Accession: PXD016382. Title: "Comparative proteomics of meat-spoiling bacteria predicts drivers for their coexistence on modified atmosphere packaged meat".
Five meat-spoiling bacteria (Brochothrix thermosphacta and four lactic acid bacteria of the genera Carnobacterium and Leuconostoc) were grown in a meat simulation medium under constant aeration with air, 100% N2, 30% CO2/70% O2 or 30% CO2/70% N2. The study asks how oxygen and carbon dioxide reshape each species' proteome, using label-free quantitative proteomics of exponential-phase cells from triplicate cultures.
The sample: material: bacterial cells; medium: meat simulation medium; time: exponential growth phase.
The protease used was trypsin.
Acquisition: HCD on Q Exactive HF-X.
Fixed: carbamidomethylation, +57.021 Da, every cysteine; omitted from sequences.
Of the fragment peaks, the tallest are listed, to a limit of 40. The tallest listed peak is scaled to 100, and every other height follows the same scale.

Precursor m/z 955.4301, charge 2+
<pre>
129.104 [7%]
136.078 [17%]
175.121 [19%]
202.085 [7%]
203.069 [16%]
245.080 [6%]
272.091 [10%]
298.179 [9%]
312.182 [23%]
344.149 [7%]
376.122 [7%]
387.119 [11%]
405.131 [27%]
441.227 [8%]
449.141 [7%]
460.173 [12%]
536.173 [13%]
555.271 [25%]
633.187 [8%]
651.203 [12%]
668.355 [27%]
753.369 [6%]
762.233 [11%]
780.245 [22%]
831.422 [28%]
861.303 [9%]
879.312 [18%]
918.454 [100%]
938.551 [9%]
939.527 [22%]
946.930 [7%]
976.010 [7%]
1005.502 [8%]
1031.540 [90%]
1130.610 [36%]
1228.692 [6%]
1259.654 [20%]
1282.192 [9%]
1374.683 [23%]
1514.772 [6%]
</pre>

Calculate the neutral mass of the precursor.
Take the m/z, subtract 1.00728, multiply what remains by 2, and you get 1908.846 Da.

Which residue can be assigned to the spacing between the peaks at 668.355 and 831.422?
The match is tyrosine (Y): gap 163.067, residue mass 163.063.

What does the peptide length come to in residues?
Residue count: 16.

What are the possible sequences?
DSSDMDEVISYLNEHR (confidence 99%)

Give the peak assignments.
136.078 = immonium Y | 175.121 = y1 | 203.069 = b2 | 245.080 = DE internal | 272.091 = b3-H2O | 312.182 = y2 | 344.149 = DEV internal | 376.122 = MDE internal | 387.119 = b4-H2O | 405.131 = b4 | 441.227 = y3 | 449.141 = SDMD internal | 536.173 = b5 | 555.271 = y4 | 633.187 = b6-H2O | 651.203 = b6 | 668.355 = y5 | 753.369 = y12++ | 762.233 = b7-H2O | 780.245 = b7 | 831.422 = y6 | 861.303 = b8-H2O | 879.312 = b8 | 918.454 = y7 | 1031.540 = y8 | 1130.610 = y9 | 1259.654 = y10 | 1374.683 = y11

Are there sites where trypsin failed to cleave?
No, none.

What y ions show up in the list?
y1, y2, y3, y4, y5, y6, y7, y8, y9, y10, y11 and y12.

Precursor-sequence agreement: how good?
From the calculated m/z, 955.4153, an error of +15.5 ppm follows.

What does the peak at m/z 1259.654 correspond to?
Identity of m/z 1259.654: y10 - the last 10 residues (EVISYLNEHR), charge 1+.